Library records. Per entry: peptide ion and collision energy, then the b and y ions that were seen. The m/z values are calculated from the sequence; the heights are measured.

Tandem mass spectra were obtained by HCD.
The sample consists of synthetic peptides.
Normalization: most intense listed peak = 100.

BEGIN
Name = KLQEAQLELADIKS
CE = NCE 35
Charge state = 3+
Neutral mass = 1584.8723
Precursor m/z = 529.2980
mass/charge    abundance      Annotation
106.05         42.9           y1
234.14         100.0          y2
242.19         55.1           b2
250.15         6.1            b4^2
267.15         4.1            y5^2
285.67         14.3           b5^2
323.69         10.2           y6^2
347.23         63.3           y3
349.70         22.4           b6^2
370.24         24.5           b3
406.24         8.2            b7^2
462.26         40.8           y4
470.76         4.1            b8^2
499.29         38.8           b4
533.29         75.5           y5
570.32         53.1           b5
646.38         63.3           y6
698.38         93.9           b6
775.42         30.6           y7
811.47         34.7           b7
888.50         14.3           y8
940.51         28.6           b8
END

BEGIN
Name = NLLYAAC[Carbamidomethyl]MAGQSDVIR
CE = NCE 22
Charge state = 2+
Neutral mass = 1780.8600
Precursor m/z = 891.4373
mass/charge    abundance      Annotation
175.12         31.0           y1
228.13         47.0           b2
288.20         23.0           y2
341.22         91.0           b3
387.27         11.0           y3
502.30         17.0           y4
504.28         38.0           b4
575.32         31.0           b5
589.33         38.0           y5
604.28         6.0            y11^2
646.36         30.0           b6
717.39         18.0           y6
721.33         32.0           y13^2
774.41         96.0           y7
777.87         43.0           y14^2
806.39         19.0           b7
834.42         7.0            y15^2
845.45         64.0           y8
937.43         19.0           b8
976.49         44.0           y9
1008.46        31.0           b9
1065.49        9.0            b10
1136.52        87.0           y10
1193.54        14.0           b11
1207.56        86.0           y11
1278.59        100.0          y12
1280.58        7.0            b12
1441.66        80.0           y13
1494.67        7.0            b14
1554.74        14.0           y14
1607.76        12.0           b15
END

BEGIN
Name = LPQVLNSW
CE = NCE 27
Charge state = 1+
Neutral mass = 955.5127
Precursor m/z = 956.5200
mass/charge    abundance      Annotation
211.14         10.0           b2
339.20         32.0           b3
438.27         100.0          b4
551.36         49.0           b5
618.32         6.0            y5
665.40         35.0           b6
752.43         28.0           b7
843.44         24.0           y7
END

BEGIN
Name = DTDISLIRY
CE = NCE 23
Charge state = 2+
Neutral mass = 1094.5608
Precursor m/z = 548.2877
mass/charge    abundance      Annotation
182.08         4.0            y1
217.08         19.0           b2
332.11         49.0           b3
338.18         14.0           y2
440.25         1.0            y7^2
445.19         18.0           b4
451.27         17.0           y3
457.75         6.0            b8^2
490.77         1.0            y8^2
532.22         7.0            b5
564.35         18.0           y4
645.31         4.0            b6
651.38         100.0          y5
758.39         2.0            b7
764.47         18.0           y6
879.49         34.0           y7
914.49         5.0            b8
END

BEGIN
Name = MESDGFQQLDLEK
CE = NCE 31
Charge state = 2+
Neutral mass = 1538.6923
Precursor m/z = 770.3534
mass/charge    abundance      Annotation
147.11         72.0           y1
261.09         100.0          b2
276.16         33.0           y2
348.12         18.0           b3
389.24         40.0           y3
463.15         9.0            b4
504.27         66.0           y4
617.35         44.0           y5
745.41         52.0           y6
873.47         40.0           y7
1020.54        20.0           y8
1077.56        60.0           y9
1192.58        29.0           y10
1279.62        97.0           y11
1408.66        24.0           y12
END

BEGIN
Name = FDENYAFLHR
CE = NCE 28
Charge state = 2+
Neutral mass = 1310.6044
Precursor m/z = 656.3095
mass/charge    abundance      Annotation
175.12         27.0           y1
263.10         45.0           b2
312.18         38.0           y2
392.15         18.0           b3
403.72         3.0            y6^2
425.26         37.0           y3
460.74         8.0            y7^2
506.19         15.0           b4
525.26         33.0           y8^2
572.33         58.0           y4
582.78         24.0           y9^2
643.37         100.0          y5
669.25         15.0           b5
740.29         7.0            b6
806.43         49.0           y6
887.36         3.0            b7
920.47         40.0           y7
1000.44        1.0            b8
1049.52        28.0           y8
1137.50        5.0            b9
1164.54        16.0           y9
END

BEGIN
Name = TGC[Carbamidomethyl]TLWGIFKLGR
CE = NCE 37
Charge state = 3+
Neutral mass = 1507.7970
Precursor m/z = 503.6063
mass/charge    abundance      Annotation
159.08         27.0           b2
175.12         16.0           y1
232.14         15.0           y2
237.16         2.0            y4^2
310.70         8.0            y5^2
319.11         19.0           b3
345.22         40.0           y3
367.24         4.0            y6^2
395.75         19.0           y7^2
473.32         27.0           y4
488.79         31.0           y8^2
545.33         9.0            y9^2
595.86         4.0            y10^2
620.39         66.0           y5
733.47         13.0           y6
776.34         2.0            b7
790.49         100.0          y7
976.57         66.0           y8
1089.66        12.0           y9
1190.70        4.0            y10
END

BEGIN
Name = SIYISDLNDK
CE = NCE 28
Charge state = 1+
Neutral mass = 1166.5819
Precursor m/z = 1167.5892
mass/charge    abundance      Annotation
147.11         4.0            y1
201.12         9.0            b2
262.14         9.0            y2
364.19         85.0           b3
376.18         53.0           y3
477.27         30.0           b4
489.27         64.0           y4
564.30         15.0           b5
604.29         50.0           y5
679.33         41.0           b6
691.33         100.0          y6
792.41         16.0           b7
804.41         44.0           y7
906.46         9.0            b8
967.47         64.0           y8
1021.48        17.0           b9
END

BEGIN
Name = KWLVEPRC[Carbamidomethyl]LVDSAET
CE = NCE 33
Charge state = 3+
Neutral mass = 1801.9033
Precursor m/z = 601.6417
mass/charge    abundance      Annotation
120.07         100.0          y1
249.11         4.2            y2
315.18         12.5           b2
428.27         6.9            b3
527.33         9.7            b4
535.28         9.7            b8^2
591.83         18.1           b9^2
641.36         15.3           b10^2
656.38         11.1           b5
698.87         29.2           b11^2
742.39         34.7           b12^2
777.91         19.4           b13^2
842.43         19.4           b14^2
END